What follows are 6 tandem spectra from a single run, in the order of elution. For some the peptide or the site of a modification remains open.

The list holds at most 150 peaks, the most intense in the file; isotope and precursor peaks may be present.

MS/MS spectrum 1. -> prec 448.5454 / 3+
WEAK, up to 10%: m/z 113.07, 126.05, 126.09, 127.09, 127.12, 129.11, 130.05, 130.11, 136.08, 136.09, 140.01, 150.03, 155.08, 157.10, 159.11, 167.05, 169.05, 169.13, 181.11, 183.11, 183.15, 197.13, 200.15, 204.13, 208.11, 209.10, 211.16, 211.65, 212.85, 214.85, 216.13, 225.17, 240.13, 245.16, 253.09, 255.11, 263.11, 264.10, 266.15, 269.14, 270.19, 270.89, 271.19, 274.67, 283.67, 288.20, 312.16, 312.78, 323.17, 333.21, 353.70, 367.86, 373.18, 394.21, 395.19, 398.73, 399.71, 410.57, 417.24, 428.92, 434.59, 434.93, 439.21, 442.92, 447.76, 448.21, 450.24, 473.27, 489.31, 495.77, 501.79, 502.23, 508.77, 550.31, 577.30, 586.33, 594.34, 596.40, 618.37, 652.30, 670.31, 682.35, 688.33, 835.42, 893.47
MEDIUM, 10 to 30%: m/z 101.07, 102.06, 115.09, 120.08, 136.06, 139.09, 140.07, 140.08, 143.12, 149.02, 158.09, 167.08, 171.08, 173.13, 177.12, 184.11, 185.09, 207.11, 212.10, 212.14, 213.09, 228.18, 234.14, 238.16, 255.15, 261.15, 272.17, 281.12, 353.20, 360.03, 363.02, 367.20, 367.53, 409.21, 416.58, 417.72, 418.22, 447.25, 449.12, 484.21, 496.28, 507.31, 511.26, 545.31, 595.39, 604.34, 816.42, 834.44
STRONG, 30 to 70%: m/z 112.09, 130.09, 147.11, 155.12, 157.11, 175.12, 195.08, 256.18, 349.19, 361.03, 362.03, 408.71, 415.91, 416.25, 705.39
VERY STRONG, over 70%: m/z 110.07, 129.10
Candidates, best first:
1) QTS(ph)IETDRVSK	medium, 75%
2) QT(ph)SIETDRVSK	very low, 25%
Same sequence; the site is what is uncertain.
Annotation (first sequence): 101.07 = a1, 102.06 = imm E, 112.09 = imm R-NH3, 129.10 = y1-H2O, 129.11 = imm R, 130.09 = y1-NH3, 147.11 = y1, 212.10 = b2-H2O, 213.09 = b2-NH3, 216.13 = y2-H2O, 234.14 = y2, 245.16 = y4^2, 333.21 = y3, 353.20 = y6^2, 353.70 = y6^2 isotope, 408.71 = y7-H2O^2, 409.21 = y7-H2O^2 isotope, 417.72 = y7^2, 418.22 = y7^2 isotope, 489.31 = y4, 508.77 = y9-H3PO4^2, 586.33 = y5-H2O, 604.34 = y5, 705.39 = y6, 816.42 = y7-H2O, 834.44 = y7

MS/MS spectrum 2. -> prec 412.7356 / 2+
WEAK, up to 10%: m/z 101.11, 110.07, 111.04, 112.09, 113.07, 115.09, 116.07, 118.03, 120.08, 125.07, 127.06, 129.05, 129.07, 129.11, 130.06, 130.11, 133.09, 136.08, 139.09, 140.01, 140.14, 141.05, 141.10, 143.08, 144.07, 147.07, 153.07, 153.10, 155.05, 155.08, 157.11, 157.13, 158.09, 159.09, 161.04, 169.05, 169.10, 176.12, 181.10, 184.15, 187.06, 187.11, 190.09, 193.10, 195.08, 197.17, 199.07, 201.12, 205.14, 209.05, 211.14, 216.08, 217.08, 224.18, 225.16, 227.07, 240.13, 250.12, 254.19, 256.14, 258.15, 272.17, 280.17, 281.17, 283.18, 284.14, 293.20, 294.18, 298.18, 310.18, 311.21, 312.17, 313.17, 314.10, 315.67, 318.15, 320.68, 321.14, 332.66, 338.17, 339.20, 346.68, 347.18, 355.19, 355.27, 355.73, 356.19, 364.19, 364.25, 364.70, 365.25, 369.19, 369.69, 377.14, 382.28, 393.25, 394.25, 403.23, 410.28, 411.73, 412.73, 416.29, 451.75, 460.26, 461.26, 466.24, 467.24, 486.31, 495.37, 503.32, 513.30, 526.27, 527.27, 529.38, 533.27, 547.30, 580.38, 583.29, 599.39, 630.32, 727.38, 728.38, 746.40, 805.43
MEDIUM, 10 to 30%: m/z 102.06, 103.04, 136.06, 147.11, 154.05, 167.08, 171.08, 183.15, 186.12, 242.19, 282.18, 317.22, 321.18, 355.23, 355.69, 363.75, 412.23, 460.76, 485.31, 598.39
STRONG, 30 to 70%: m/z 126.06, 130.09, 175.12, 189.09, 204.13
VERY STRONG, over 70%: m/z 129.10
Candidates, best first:
1) KLS(ph)VLGK	medium, 75%
2) KIS(ph)VLGK	very low, 25%
Mass alone cannot separate the I and L versions.
Annotation (first sequence): 101.11 = a1, 129.10 = y1-H2O, 130.09 = y1-NH3, 147.11 = y1, 186.12 = y2-H2O, 187.11 = y2-NH3, 204.13 = y2, 205.14 = y2 isotope, 224.18 = b2-H2O, 225.16 = b2-NH3, 242.19 = b2, 311.21 = b3-H3PO4, 317.22 = y3, 363.75 = prec-H3PO4^2, 364.25 = prec-H3PO4^2 isotope, 410.28 = b4-H3PO4, 412.73 = prec^2, 485.31 = y5-H3PO4, 486.31 = y5-H3PO4 isotope, 580.38 = b6-H3PO4, 583.29 = y5, 598.39 = y6-H3PO4, 599.39 = y6-H3PO4 isotope

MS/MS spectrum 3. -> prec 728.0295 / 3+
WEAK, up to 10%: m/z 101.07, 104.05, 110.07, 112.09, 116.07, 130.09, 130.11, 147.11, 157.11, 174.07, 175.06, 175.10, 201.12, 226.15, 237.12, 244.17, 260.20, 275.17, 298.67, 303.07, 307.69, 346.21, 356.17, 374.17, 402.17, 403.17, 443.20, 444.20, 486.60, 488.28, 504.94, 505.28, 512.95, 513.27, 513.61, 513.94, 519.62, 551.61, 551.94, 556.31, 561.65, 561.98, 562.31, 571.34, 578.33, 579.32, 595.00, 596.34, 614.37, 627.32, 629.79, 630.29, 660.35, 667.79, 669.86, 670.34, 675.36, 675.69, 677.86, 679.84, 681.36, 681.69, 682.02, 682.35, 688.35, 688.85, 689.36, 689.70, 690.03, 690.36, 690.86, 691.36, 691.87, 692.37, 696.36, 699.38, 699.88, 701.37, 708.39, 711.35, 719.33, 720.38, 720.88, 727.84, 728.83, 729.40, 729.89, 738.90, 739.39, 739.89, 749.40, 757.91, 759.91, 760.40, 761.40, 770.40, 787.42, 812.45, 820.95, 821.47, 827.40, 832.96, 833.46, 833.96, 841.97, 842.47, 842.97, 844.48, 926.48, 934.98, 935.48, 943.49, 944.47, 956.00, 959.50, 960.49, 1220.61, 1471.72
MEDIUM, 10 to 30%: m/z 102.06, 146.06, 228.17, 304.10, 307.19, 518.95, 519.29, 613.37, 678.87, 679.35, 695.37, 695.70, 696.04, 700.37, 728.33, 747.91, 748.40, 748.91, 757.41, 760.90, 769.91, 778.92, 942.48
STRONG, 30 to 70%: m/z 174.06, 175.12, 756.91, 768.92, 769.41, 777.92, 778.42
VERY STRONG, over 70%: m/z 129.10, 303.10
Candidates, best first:
1) (ac)-MEVKPPPGRPQPDS(ph)GRRR	high, 99%
Explained intensity: 37%; Bonds covered: 8 of 17; Residues the ladder does not order: K4-P5, P6-P12, S14-G15
Annotation: 101.07 = imm Q, 102.06 = imm E, 104.05 = imm M, 112.09 = imm R-NH3, 146.06 = a1, 157.11 = y1-H2O, 174.06 = b1, 175.06 = b1 isotope, 175.12 = y1, 244.17 = y3^2, 303.10 = b2, 304.10 = b2 isotope, 307.19 = y5-H3PO4^2, 307.69 = y5-H3PO4^2 isotope, 356.17 = y5^2, 374.17 = a3, 402.17 = b3, 403.17 = b3 isotope, 613.37 = y5-H3PO4, 614.37 = y5-H3PO4 isotope, 627.32 = b5, 669.86 = b12-H2O^2, 670.34 = b12-NH3^2, 678.87 = b12^2, 695.37 = prec-H3PO4^3, 695.70 = prec-H3PO4^3 isotope, 696.04 = prec-H3PO4^3 2nd isotope, 711.35 = y5, 777.92 = y14-H3PO4^2, 778.42 = y14-H3PO4^2 isotope, 778.92 = y14-H3PO4^2 2nd isotope, 841.97 = y15-H3PO4^2, 1471.72 = b13

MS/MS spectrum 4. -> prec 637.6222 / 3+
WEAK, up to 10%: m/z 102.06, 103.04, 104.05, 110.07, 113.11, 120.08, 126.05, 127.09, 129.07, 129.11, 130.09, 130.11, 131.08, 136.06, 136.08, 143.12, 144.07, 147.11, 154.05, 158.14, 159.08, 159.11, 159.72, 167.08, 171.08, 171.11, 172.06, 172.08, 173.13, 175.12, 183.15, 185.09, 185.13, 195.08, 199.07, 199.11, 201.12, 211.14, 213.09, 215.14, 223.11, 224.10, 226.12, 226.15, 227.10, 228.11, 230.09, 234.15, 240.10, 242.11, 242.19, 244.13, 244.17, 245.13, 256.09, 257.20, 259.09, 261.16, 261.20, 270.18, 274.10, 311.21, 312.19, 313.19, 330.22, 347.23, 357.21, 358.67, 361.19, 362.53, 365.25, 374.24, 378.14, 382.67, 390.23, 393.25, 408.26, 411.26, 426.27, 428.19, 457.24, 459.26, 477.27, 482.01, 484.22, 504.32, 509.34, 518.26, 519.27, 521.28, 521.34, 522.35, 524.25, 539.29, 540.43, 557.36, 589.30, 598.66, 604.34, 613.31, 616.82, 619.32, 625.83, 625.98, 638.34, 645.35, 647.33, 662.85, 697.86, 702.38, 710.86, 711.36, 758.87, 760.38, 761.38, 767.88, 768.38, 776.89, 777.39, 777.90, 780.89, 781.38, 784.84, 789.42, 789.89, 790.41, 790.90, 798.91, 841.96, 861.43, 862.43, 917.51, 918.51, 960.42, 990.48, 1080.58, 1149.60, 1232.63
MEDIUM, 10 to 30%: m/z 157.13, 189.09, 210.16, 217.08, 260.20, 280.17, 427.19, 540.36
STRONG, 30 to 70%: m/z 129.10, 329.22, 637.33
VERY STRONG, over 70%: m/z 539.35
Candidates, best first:
1) SEGTTS(ph)TSYKSLANQTR	very low, 25%
2) SEGT(ph)TSTSYKSLANQTR	very low, 25%
3) SEGTT(ph)STSYKSLANQTR	very low, 25%
4) SEGTTSTS(ph)YKSLANQTR	very low, 10%
Same sequence; the site is what is uncertain.
Annotation (first sequence): 102.06 = imm E, 129.11 = imm R, 136.08 = imm Y, 175.12 = y1, 189.09 = a2, 199.07 = b2-H2O, 217.08 = b2, 256.09 = b3-H2O, 274.10 = b3, 459.26 = y8^2, 518.26 = y4, 589.30 = y5, 625.83 = y11-H2O^2, 702.38 = y6, 789.42 = y7, 798.91 = y15-H3PO4^2, 917.51 = y8, 1080.58 = y9, 1149.60 = y10-H2O

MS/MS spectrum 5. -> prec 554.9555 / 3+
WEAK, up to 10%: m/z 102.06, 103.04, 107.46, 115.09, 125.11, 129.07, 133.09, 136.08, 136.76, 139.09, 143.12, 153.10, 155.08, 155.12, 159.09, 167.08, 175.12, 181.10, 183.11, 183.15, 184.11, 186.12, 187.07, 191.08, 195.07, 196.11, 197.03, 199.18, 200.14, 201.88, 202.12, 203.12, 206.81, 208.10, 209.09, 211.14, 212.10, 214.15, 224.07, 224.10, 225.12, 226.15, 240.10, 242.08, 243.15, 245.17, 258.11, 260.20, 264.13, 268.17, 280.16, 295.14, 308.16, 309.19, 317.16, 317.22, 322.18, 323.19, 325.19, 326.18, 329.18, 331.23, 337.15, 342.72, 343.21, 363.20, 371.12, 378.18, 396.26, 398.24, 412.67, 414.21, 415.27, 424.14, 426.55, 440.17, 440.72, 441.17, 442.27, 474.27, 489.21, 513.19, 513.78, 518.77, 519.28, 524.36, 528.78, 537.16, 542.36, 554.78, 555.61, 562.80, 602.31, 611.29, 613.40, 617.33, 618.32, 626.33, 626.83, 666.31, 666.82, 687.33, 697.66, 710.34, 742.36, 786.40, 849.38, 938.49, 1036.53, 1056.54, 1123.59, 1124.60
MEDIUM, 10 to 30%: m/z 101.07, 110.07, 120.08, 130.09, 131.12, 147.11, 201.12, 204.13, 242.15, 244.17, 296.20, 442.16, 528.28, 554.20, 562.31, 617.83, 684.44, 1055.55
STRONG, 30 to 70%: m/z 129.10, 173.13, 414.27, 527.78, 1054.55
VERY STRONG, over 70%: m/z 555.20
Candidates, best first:
1) LSLQPS(ph)SGEAAKPLGK	low, 55%
2) LSLQPSS(ph)GEAAKPLGK	low, 45%
Same sequence; the site is what is uncertain.
Annotation (first sequence): 101.07 = imm Q, 102.06 = imm E, 129.10 = y1-H2O, 130.09 = y1-NH3, 147.11 = y1, 173.13 = a2, 183.11 = b2-H2O, 186.12 = y2-H2O, 201.12 = b2, 204.13 = y2, 240.10 = internal GEA-H2O, 258.11 = internal GEA, 268.17 = internal PLG, 296.20 = b3-H2O, 317.22 = y3, 329.18 = internal SLQ, 342.72 = y7^2, 396.26 = y4-H2O, 398.24 = y8-H2O^2, 414.27 = y4, 415.27 = y4 isotope, 442.27 = b4, 513.78 = y11-H3PO4^2, 542.36 = y5, 562.31 = y12-H3PO4^2, 562.80 = y12-H3PO4^2 isotope, 611.29 = y12^2, 613.40 = y6, 684.44 = y7

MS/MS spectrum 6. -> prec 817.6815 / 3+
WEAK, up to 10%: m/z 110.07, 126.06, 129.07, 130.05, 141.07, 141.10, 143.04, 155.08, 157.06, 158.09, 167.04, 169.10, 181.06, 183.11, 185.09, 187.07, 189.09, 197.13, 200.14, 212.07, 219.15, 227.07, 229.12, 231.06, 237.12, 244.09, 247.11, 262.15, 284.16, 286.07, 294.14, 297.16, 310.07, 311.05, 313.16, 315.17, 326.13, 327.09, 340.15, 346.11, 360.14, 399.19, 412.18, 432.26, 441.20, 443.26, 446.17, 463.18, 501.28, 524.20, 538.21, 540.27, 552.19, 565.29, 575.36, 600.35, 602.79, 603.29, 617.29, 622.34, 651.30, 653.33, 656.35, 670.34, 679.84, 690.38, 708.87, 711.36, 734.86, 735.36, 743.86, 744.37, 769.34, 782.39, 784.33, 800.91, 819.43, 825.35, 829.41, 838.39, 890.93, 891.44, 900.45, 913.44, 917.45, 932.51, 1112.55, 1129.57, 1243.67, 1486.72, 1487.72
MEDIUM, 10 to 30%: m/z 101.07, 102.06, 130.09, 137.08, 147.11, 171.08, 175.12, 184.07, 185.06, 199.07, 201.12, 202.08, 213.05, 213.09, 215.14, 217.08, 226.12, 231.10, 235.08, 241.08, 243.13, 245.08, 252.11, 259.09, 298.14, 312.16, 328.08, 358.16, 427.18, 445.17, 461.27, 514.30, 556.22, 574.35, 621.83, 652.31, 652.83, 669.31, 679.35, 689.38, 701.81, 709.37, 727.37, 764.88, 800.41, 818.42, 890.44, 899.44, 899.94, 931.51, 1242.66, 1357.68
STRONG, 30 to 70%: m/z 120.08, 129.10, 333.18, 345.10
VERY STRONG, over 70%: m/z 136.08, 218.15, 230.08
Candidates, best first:
1) NDDIS(ph)ELEDLS(ph)ELEDLKDAK	fairly high, 90%
Explained intensity: 40%; Bonds covered: 9 of 19; Residues the ladder does not order: N1-D2, I4-E12, L13-E14
Annotation: 102.06 = imm E, 129.10 = y1-H2O, 130.09 = y1-NH3, 147.11 = y1, 200.14 = y2-H2O, 201.12 = y2-NH3, 202.08 = a2, 212.07 = b2-H2O, 213.05 = b2-NH3, 218.15 = y2, 219.15 = y2 isotope, 230.08 = b2, 315.17 = y3-H2O, 327.09 = b3-H2O, 328.08 = b3-NH3, 333.18 = y3, 340.15 = internal LED-H2O, 345.10 = b3, 346.11 = b3 isotope, 358.16 = internal LED, 443.26 = y4-H2O, 461.27 = y4, 565.29 = y10-H3PO4^2, 574.35 = y5, 575.36 = y5 isotope, 621.83 = y11-H3PO4^2, 622.34 = y11-H3PO4^2 isotope, 679.35 = y12-H3PO4^2, 679.84 = y12-H3PO4^2 isotope, 689.38 = y6, 690.38 = y6 isotope, 743.86 = y13-H3PO4^2, 769.34 = b7-H3PO4, 800.41 = y7-H2O, 931.51 = y8, 932.51 = y8 isotope, 1129.57 = y10-H3PO4, 1242.66 = y11-H3PO4, 1357.68 = y12-H3PO4, 1486.72 = y13-H3PO4, 1487.72 = y13-H3PO4 isotope

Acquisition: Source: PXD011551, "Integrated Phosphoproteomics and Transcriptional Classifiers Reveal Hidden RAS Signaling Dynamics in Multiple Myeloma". The material is from Homo sapiens. The sample: health: multiple myeloma; strain: AMO-1; extract: phosphopeptide enrichment (Fe3+-IMAC). Protease for the digest: trypsin. The measurements used Q Exactive Plus as the mass spectrometer and HCD for fragmentation.